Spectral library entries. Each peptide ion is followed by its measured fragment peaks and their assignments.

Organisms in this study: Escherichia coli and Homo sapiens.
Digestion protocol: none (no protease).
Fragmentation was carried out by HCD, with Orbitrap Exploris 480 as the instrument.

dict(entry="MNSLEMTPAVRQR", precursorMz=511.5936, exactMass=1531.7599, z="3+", masses=np.array([110.071, 118.086, 120.081, 127.087, 129.102, 132.102, 133.061, 134.994, 136.076, 141.103, 143.118, 147.076, 153.004, 156.077, 169.097, 173.129, 175.119, 186.124, 189.124, 192.077, 201.069, 201.123, 205.036, 209.104, 223.108, 240.134, 243.134, 246.090, 249.127, 251.101, 414.248, 416.241, 446.270, 467.274, 473.282, 473.616, 479.759, 489.932, 505.291, 505.635, 544.289, 565.114, 565.305, 600.831, 642.110, 642.359, 644.347, 649.355, 661.283, 670.384, 670.627, 682.375, 688.917, 692.371, 692.860, 700.901, 701.369, 709.416, 723.417, 726.450, 746.381, 774.375, 877.419, 905.415]), heights=np.array([57, 13, 19, 8, 100, 9, 12, 28, 24, 12, 7, 7, 12, 26, 8, 14, 7, 13, 7, 6, 8, 39, 8, 17, 21, 8, 9, 10, 9, 7, 7, 11, 8, 10, 25, 25, 15, 9, 9, 7, 35, 8, 8, 18, 7, 9, 47, 9, 9, 8, 7, 8, 7, 7, 11, 7, 33, 22, 8, 7, 17, 59, 7, 18]), annotation=["", "", "", "", "", "", "", "", "", "", "", "", "", "", "", "", "y_1", "", "", "", "", "", "", "", "", "", "", "b_2", "", "", "y_7^2", "", "", "", "", "", "y_8^2", "", "", "", "y_9^2", "", "", "y_10^2", "", "", "y_11^2", "", "", "", "", "", "", "y_12-H2O^2", "y_12-NH3^2", "", "y_12^2", "y_6-NH3", "", "y_6", "", "", "", ""])
Confidence: very strong, 99%

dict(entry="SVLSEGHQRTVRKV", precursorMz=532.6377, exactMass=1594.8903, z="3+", masses=np.array([110.071, 114.091, 129.102, 136.076, 159.113, 173.129, 185.165, 187.108, 201.123, 300.192, 432.908, 443.783, 446.265, 470.604, 484.611, 512.312, 529.282, 540.824, 582.816, 590.321, 596.838, 599.325, 605.345, 639.856, 640.350, 646.863, 647.364, 648.861, 655.869, 683.396, 684.376, 696.400, 696.893, 705.403, 754.938, 869.531, 891.527]), heights=np.array([4, 2, 6, 2, 70, 1, 1, 23, 3, 2, 1, 1, 1, 4, 1, 1, 1, 11, 1, 2, 1, 3, 10, 2, 5, 3, 4, 58, 5, 1, 1, 5, 9, 100, 1, 1, 1]), annotation=["imm(H)", "", "", "", "a_2", "int(LS-CO)", "", "b_2", "int(LS)", "b_3", "y_11^3", "y_7^2", "", "y_12^3", "", "y_8^2", "", "y_9^2", "", "", "", "", "y_10^2", "y_11-H2O^2", "y_11-NH3^2", "", "", "y_11^2", "", "", "", "y_12-H2O^2", "y_12-NH3^2", "y_12^2", "y_13^2", "y_7-NH3", ""])
Confidence: very strong, 99%